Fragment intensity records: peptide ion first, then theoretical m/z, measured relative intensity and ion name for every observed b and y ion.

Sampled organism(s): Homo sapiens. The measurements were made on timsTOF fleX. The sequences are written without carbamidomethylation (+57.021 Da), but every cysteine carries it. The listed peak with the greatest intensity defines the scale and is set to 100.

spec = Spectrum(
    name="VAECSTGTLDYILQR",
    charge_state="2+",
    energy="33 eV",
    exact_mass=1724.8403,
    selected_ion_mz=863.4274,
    peaks=[
    (300.155, 100, "b3"),
    (303.178, 33, "y2"),
    (416.262, 100, "y3"),
    (529.346, 59, "y4"),
    (547.218, 65, "b5"),
    (648.266, 56, "b6"),
    (692.409, 47, "y5"),
    (705.287, 37, "b7"),
    (806.335, 58, "b8"),
    (807.436, 44, "y6"),
    (919.419, 48, "b9"),
    (920.520, 68, "y7"),
    (1021.568, 41, "y8"),
    (1034.446, 72, "b10"),
    (1078.589, 55, "y9"),
    (1179.637, 33, "y10"),
    (1266.669, 67, "y11"),
    (1310.593, 23, "b12")
]
)

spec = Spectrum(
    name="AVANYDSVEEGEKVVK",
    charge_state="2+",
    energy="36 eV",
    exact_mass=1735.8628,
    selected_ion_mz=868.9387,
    peaks=[
    (242.150, 100, "b3"),
    (519.256, 38, "b5"),
    (634.283, 61, "b6"),
    (659.409, 44, "y6"),
    (788.451, 63, "y7"),
    (917.494, 33, "y8"),
    (1016.562, 9, "y9"),
    (1103.594, 40, "y10"),
    (1218.621, 27, "y11"),
    (1264.533, 62, "b12"),
    (1392.628, 9, "b13")
]
)

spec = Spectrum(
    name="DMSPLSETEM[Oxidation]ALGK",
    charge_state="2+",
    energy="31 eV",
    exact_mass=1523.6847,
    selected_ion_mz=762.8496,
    peaks=[
    (204.134, 78, "y2"),
    (247.075, 69, "b2"),
    (431.159, 68, "b4"),
    (544.244, 61, "b5"),
    (631.276, 48, "b6"),
    (664.333, 59, "y6"),
    (760.318, 50, "b7"),
    (765.381, 100, "y7"),
    (894.424, 50, "y8"),
    (981.456, 41, "y9"),
    (1094.540, 39, "y10"),
    (1191.593, 38, "y11"),
    (1278.625, 47, "y12")
]
)

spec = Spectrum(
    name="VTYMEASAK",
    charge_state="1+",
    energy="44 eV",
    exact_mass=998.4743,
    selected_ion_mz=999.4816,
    peaks=[
    (305.182, 70, "y3"),
    (376.219, 17, "y4"),
    (505.262, 71, "y5"),
    (624.270, 63, "b5"),
    (636.302, 100, "y6"),
    (695.307, 31, "b6"),
    (782.339, 26, "b7"),
    (853.376, 63, "b8")
]
)

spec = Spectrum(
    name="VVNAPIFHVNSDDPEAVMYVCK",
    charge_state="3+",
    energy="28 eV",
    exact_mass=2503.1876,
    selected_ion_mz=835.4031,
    peaks=[
    (313.187, 51, "b3"),
    (384.224, 69, "b4"),
    (406.212, 41, "y3"),
    (435.714, 69, "y7++"),
    (546.303, 53, "b10++"),
    (548.762, 47, "y9++"),
    (569.275, 41, "y4"),
    (700.316, 52, "y5"),
    (704.846, 61, "b13++"),
    (799.384, 9, "y6"),
    (817.894, 62, "b15++"),
    (853.413, 89, "b16++"),
    (870.421, 50, "y7"),
    (878.488, 26, "b8"),
    (882.390, 45, "y15++"),
    (977.557, 50, "b9"),
    (999.464, 18, "y8"),
    (1012.466, 45, "y17++"),
    (1049.999, 71, "b19++"),
    (1060.993, 53, "y18++"),
    (1096.511, 53, "y19++"),
    (1096.517, 62, "y9"),
    (1099.533, 42, "b20++"),
    (1153.533, 100, "y20++"),
    (1203.067, 61, "y21++"),
    (1211.543, 7, "y10"),
    (1413.603, 38, "y12")
]
)

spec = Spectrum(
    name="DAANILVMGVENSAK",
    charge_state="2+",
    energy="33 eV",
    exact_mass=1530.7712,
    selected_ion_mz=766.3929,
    peaks=[
    (258.108, 28, "b3"),
    (372.151, 44, "b4"),
    (419.225, 33, "y4"),
    (485.235, 80, "b5"),
    (548.267, 23, "y5"),
    (598.320, 40, "b6"),
    (647.336, 32, "y6"),
    (697.388, 74, "b7"),
    (704.357, 33, "y7"),
    (828.428, 32, "b8"),
    (835.398, 65, "y8"),
    (885.450, 10, "b9"),
    (934.466, 100, "y9"),
    (984.518, 25, "b10"),
    (1047.550, 38, "y10"),
    (1113.561, 23, "b11"),
    (1160.634, 31, "y11"),
    (1274.677, 41, "y12"),
    (1314.636, 18, "b13")
]
)

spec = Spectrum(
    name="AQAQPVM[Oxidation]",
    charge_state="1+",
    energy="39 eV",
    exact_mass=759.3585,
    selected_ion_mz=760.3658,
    peaks=[
    (271.140, 66, "b3"),
    (362.174, 93, "y3"),
    (399.199, 100, "b4"),
    (490.233, 83, "y4"),
    (561.270, 21, "y5"),
    (595.320, 38, "b6"),
    (689.329, 61, "y6")
]
)

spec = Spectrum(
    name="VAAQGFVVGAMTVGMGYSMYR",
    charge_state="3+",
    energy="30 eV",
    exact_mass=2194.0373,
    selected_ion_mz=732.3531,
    peaks=[
    (469.223, 37, "y3"),
    (556.255, 18, "y4"),
    (574.298, 38, "b6"),
    (582.762, 57, "y10++"),
    (712.312, 86, "y13++"),
    (719.318, 100, "y5"),
    (772.435, 79, "b8"),
    (776.340, 35, "y6"),
    (829.457, 29, "b9"),
    (900.494, 60, "b10"),
    (907.380, 14, "y7"),
    (964.402, 49, "y8"),
    (1031.534, 30, "b11"),
    (1063.470, 55, "y9"),
    (1132.582, 29, "b12"),
    (1288.672, 32, "b14")
]
)

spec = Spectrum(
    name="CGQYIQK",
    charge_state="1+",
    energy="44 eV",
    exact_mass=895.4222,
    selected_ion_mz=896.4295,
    peaks=[
    (346.118, 84, "b3"),
    (388.255, 85, "y3"),
    (509.181, 83, "b4"),
    (551.319, 81, "y4"),
    (622.265, 100, "b5"),
    (679.377, 77, "y5"),
    (736.399, 69, "y6"),
    (750.324, 97, "b6")
]
)